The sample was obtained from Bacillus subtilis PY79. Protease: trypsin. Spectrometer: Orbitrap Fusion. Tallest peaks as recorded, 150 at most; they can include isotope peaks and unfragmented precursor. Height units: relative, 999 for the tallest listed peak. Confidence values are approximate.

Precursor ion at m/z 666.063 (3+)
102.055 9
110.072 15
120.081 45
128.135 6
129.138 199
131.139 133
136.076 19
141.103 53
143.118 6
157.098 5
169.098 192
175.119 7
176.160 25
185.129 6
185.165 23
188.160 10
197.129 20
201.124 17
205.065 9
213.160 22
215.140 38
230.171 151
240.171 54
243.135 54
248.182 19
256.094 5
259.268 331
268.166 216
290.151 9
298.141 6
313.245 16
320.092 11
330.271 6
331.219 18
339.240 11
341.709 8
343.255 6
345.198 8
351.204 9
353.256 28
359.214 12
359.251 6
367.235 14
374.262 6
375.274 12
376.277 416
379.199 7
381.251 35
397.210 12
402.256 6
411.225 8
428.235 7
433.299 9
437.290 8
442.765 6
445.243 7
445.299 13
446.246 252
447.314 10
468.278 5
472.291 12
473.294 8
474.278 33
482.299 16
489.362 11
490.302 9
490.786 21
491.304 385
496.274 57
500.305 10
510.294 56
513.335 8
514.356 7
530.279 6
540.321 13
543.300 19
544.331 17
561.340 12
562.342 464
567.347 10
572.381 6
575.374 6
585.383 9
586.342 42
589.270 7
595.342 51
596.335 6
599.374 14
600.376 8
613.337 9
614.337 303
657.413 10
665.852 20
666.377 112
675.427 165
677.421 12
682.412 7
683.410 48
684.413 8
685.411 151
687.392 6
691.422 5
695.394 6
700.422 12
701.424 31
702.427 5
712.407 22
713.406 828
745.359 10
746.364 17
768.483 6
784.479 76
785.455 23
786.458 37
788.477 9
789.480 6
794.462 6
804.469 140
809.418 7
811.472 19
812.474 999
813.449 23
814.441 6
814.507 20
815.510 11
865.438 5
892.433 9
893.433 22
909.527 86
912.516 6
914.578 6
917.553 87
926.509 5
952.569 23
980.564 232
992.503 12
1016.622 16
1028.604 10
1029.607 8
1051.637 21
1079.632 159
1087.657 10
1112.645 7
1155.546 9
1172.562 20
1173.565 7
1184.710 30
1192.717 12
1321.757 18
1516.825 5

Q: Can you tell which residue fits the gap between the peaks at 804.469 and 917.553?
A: The difference is 113.084, which corresponds to leucine or isoleucine (L/I), residue mass 113.084.

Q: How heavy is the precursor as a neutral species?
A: 1995.167 Da, which is the difference m/z − 1.00728 multiplied by 3.

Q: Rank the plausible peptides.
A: [TMT6plex]-TDPAVVPAVIEIAN[Deamidated]K[TMT6plex] (0.99)

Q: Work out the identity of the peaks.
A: 102.055: Imm-E | 128.135: tag reporter | 129.138: tag reporter | 131.139: tag reporter | 141.103: PA-CO internal | 169.098: PA internal | 185.129: IA internal | 185.165: VI-CO internal | 197.129: VP internal | 213.160: VI internal | 215.140: IE-CO internal | 230.171: intact tag | 243.135: IE internal | 268.166: PAV internal | 331.219: b_1 | 359.251: y_1-NH3 | 367.235: PAVV internal | 376.277: y_1 | 381.251: PAVI internal | 428.235: b_2-H2O | 446.246: b_2 | 473.294: y_2-H2O | 474.278: y_2-NH3 | 491.304: y_2 | 500.305: y_7-NH3^2 | 510.294: PAVIE internal | 543.300: b_3 | 544.331: y_8^2 | 562.342: y_3 | 586.342: a_4 | 614.337: b_4 | 657.413: y_4-H2O | 675.427: y_4 | 683.410: y_11-NH3^2 | 685.411: a_5 | 695.394: b_5-H2O | 713.406: b_5 | 784.479: a_6 | 786.458: y_5-H2O | 794.462: b_6-H2O | 804.469: y_5 | 812.474: b_6 | 909.527: b_7 | 917.553: y_6 | 952.569: a_8 | 980.564: b_8 | 1016.622: y_7 | 1051.637: a_9 | 1079.632: b_9 | 1087.657: y_8 | 1184.710: y_9 | 1192.717: b_10 | 1321.757: b_11

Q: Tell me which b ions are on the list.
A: b1, b2, b3, b4, b5, b6, b7, b8, b9, b10 and b11.

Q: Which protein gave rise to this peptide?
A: Putative sporulation hydrolase CotR (cotR, O06996), residues 289 to 303.